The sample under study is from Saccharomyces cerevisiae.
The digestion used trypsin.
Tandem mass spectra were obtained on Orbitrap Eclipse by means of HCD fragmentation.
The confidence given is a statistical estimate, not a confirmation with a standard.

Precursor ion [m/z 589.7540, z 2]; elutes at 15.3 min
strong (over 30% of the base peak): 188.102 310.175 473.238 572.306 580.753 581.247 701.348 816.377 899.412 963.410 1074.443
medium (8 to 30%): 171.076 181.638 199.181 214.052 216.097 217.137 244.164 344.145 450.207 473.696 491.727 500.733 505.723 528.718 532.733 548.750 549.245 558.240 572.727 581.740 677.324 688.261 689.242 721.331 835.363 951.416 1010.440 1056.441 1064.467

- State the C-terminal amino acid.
  Lysine [K].

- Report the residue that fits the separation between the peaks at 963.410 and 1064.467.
  That is a gap of 101.057, so it matches threonine (T) (residue mass 101.048).

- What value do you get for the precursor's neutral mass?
  Using (m/z − 1.00728) × 2, the mass is 1177.493 Da.

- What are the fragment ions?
  310.175 y2 +YK
473.238 y3 +Y
572.306 y4 +V
701.348 y5 +E
816.377 y6 +D
963.410 y7 +M(ox)
1064.467 y8 +T
532.733 y8^2
216.097 b2 +NT
899.412 y7-CH4SO
473.696 y7-NH3^2
500.733 y8-CH4SO^2
688.261 b6-H2O
689.242 b6-NH3
188.102 a2
580.753 precursor-H2O^2
344.145 internal-DEV

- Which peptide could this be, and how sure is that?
  1) NTM(ox)DEVYYK (confidence 99%)

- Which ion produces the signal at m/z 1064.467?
  Assignment for m/z 1064.467: y8, i.e. the last 8 residues (TMDEVYYK), charge 1+.

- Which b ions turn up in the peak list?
  b2.

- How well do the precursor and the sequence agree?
  By calculation the m/z is 589.7553, which means an error of -2.3 ppm.